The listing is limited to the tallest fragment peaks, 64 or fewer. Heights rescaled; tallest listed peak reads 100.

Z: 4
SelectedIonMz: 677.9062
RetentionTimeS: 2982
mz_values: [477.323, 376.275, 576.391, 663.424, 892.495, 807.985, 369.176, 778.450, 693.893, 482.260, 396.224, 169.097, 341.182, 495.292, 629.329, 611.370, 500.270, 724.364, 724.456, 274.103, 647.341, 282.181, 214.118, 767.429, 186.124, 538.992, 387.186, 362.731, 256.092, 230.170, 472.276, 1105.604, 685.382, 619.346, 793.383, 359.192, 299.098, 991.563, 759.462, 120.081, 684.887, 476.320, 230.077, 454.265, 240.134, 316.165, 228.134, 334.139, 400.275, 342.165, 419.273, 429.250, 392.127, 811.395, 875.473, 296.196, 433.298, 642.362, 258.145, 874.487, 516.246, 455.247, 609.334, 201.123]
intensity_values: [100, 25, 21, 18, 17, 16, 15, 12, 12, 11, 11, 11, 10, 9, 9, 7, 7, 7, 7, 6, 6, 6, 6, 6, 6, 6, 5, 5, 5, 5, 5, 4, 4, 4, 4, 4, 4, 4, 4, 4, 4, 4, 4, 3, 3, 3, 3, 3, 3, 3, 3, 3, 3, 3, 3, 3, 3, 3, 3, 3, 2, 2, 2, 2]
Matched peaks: y1 = 376.28, y3 = 576.39, y12-NH3 2+ = 892.50, y10 2+ = 807.99, b4 = 611.37, b5 = 724.46, y10 3+ = 538.99, intact tag = 230.17, y9 2+ = 759.46, imm F = 120.08, b2 = 400.28
Call: (+229.16)-AVPNILAADPPQK(+229.16)PDFLSK(+229.16)
Estimated probability: 0.90
Elemental formula: C117[13C]12H209N26[15N]3O33 | Theoretical neutral mass: 2707.5881 Da | Error: +2.8 ppm | Bonds covered: 7 of 18 | Source protein: Serine/threonine protein kinase (E8L03_11370, A0ABX6NGU4) | Position in protein: 230-248 | Taxon: Oceanidesulfovibrio marinus | Order taken from the database: A1-V2, P3-N4, L6-D9, P11-F16, L17-S18

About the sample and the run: The material is from Oceanidesulfovibrio marinus. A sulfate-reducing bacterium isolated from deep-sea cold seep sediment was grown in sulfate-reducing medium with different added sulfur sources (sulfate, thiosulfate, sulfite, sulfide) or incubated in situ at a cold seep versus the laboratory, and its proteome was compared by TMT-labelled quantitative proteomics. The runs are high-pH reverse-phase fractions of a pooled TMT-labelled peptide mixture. Experimental condition: run type: fraction series; strain: CS1; material: cells. enzyme=trypsin. The spectra come from Q Exactive Plus, and fragmentation was by HCD.